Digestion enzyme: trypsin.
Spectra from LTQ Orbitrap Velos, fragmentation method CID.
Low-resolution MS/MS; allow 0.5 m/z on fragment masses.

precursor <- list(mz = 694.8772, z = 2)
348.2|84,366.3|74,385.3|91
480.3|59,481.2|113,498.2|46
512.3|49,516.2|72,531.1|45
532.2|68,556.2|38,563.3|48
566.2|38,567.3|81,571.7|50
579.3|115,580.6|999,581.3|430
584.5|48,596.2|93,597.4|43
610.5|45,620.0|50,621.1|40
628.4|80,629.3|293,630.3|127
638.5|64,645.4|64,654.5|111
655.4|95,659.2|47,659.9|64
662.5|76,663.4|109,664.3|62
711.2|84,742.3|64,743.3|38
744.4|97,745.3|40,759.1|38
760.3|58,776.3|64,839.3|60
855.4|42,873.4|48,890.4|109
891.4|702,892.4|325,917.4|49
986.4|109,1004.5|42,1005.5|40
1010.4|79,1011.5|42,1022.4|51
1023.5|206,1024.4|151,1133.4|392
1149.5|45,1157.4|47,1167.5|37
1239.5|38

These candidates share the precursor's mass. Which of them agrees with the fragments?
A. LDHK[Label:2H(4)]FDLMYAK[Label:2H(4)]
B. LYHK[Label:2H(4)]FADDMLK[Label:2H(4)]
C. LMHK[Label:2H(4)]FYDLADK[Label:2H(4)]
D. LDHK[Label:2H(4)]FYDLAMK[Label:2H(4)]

Option A: LDHK[Label:2H(4)]FDLMYAK[Label:2H(4)].

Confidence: very high
Annotated peaks: 385.3: y3; 516.2: y4; 629.3: y5; 744.4: y6; 891.4: y7; 1023.5: y8; 512.3: y8++; 580.6: y9++; 366.3: b3; 645.4: b5; 760.3: b6; 1004.5: b8; 1167.5: b9; 348.2: b3-H2O; 480.3: b4-H2O; 481.2: b4-NH3; 628.4: b5-NH3; 742.3: b6-H2O; 855.4: b7-H2O; 986.4: b8-H2O; 1149.5: b9-H2O; 630.3: y5 iso1; 745.3: y6 iso1; 892.4: y7 iso1; 1024.4: y8 iso1